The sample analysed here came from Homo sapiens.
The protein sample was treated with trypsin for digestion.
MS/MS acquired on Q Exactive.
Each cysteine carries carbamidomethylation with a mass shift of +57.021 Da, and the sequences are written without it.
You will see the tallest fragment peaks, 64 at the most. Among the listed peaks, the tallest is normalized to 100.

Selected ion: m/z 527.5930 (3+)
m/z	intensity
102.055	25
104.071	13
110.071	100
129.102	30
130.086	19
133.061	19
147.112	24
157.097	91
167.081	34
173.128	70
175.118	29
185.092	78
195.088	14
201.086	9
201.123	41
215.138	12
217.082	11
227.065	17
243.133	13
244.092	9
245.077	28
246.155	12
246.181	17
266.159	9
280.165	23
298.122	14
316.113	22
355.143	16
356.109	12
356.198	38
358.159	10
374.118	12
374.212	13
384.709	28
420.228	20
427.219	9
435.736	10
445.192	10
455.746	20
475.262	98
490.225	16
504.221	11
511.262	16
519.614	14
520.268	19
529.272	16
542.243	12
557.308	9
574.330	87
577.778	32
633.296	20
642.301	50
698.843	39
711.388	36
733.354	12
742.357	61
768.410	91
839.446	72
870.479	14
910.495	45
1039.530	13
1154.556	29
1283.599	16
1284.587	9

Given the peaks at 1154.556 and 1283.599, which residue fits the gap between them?
Between the peaks lies a gap of 129.043, matching glutamate (E), for which the residue mass is 129.043.

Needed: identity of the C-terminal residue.
R, that is, arginine.

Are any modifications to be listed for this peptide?
None to report.

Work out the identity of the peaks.
ion	m/z
y1	175.118
y2	246.155
y3	374.212
y4	475.262
y5	574.330
y6	711.388
y6++	356.198
y7	768.410
y7++	384.709
y8	839.446
y8++	420.228
y9++	455.746
y10	1039.530
y10++	520.268
y11	1154.556
y11++	577.778
y12	1283.599
y12++	642.301
y13++	698.843
y14++	742.357
b2	185.092
b4	427.219
b5	542.243
b10++	504.221
y5-NH3	557.308
y10-H2O++	511.262
y12-H2O++	633.296
y14-H2O++	733.354
b2-H2O	167.081
b3-H2O	280.165
a2	157.097
int(SL-CO)	173.128
int(GH)	195.088
int(EA)	201.086
int(SL)	201.123
int(LE-CO)	215.138
int(ED-CO)	217.082
int(ED-H2O)	227.065
int(LE)	243.133
int(ED)	245.077
int(DEA)	316.113
int(EDE-H2O)	356.109
int(LED)	358.159
int(EDE)	374.118
int(SLED)	445.192
imm(E)	102.055
imm(H)	110.071

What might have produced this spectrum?
PSLEDEAAGHVTQAR - near certain

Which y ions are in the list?
y1, y2, y3, y4, y5, y6, y7, y8, y9, y10, y11, y12, y13 and y14.

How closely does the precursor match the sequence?
Calculated m/z: 527.5936; error: -1.2 ppm.

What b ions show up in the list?
b2, b4, b5 and b10.

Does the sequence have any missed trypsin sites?
It has none.